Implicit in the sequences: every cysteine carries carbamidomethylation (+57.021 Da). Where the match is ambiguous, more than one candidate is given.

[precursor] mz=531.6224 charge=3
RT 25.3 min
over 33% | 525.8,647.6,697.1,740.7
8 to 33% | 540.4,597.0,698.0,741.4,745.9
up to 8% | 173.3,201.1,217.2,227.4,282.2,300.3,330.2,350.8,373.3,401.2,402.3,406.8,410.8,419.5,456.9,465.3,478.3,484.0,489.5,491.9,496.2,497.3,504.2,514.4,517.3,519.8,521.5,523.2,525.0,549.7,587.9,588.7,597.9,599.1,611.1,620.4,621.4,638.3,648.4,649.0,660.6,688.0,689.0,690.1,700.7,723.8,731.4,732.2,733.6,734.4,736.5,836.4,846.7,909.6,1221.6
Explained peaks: y(7)^2 at 419.5, y(8)^2 at 484.0, y(9)^2 at 540.4, y(10)^2 at 597.0, y(11)^2 at 647.6, y(12)^2 at 697.1, y(13)^2 at 740.7, b(2) at 201.1, b(5) at 514.4, b(11)^2 at 611.1, b(13)^2 at 723.8, y(10)-H2O^2 at 587.9, y(11)-H2O^2 at 638.3, y(12)-H2O^2 at 688.0, b(3)-H2O at 282.2, b(5)-H2O at 496.2, a(2) at 173.3, precursor-H2O^3 at 525.8, b(5)-H2O iso1 at 497.3
Ranking: {"LSVTLIEHTPEPEK": 0.99}
Modified residues: none
Calculated monoisotopic mass: 1591.8457 Da
Cleavages seen: 9 of 13
Source protein: Flavin-dependent thymidylate synthase (thyX, A0ABT5UPC4)
Protein positions: 5-18
Measured neutral mass: 1591.845 Da

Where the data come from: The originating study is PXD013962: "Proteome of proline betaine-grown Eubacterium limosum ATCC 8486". Biological source: Eubacterium limosum. Sample conditions: strain: ATCC 8486; material: cells; medium: defined medium with 50 mM proline betaine; treatment: growth substrate proline betaine. Proteins were cut into peptides with trypsin. Instrument = Orbitrap Fusion. Fragment tolerance: 0.5 m/z.